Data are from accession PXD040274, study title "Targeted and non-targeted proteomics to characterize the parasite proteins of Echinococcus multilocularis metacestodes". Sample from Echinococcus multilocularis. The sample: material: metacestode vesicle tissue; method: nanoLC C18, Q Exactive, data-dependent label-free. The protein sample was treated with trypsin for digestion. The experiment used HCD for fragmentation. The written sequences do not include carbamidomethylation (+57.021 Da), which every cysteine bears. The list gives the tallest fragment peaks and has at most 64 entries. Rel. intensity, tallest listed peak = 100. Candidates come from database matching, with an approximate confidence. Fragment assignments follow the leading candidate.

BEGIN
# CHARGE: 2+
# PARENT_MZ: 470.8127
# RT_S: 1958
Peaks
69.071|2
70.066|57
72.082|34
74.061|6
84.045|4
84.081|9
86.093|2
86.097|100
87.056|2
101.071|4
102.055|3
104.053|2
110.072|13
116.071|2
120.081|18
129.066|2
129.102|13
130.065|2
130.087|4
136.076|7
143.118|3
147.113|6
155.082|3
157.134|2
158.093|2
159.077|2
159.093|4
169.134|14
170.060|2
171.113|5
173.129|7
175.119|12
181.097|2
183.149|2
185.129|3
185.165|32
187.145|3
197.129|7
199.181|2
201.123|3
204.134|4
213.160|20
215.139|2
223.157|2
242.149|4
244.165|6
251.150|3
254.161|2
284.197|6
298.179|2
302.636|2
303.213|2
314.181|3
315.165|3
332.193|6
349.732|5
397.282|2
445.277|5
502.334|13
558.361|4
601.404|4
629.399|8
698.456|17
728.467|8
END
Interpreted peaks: imm(V) at 72.082; imm(Q-NH3) at 84.045; imm(K-NH3) at 84.081; imm(L/I) at 86.097; imm(Q) at 101.071; y1-H2O at 129.102; y1-NH3 at 130.087; internal VA-CO at 143.118; y1 at 147.113; internal AL-CO at 157.134; internal VA at 171.113; internal AL at 185.129; a2 at 185.165; y2 at 204.134; b2 at 213.160; internal LQ at 242.149; internal LVA at 284.197; y3-H2O at 314.181; y3-NH3 at 315.165; y3 at 332.193; internal LVAL at 397.282; y4 at 445.277; y5 at 558.361; y6 at 629.399; y7 at 728.467
Peptide: VLVALLQGK, probability 99%
PTMs: none
Chemical formula: C44H81N11O11
Precursor mass error: -0.9 ppm
Share of listed intensity explained: 55%
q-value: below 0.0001
Neutral mass: 939.611 Da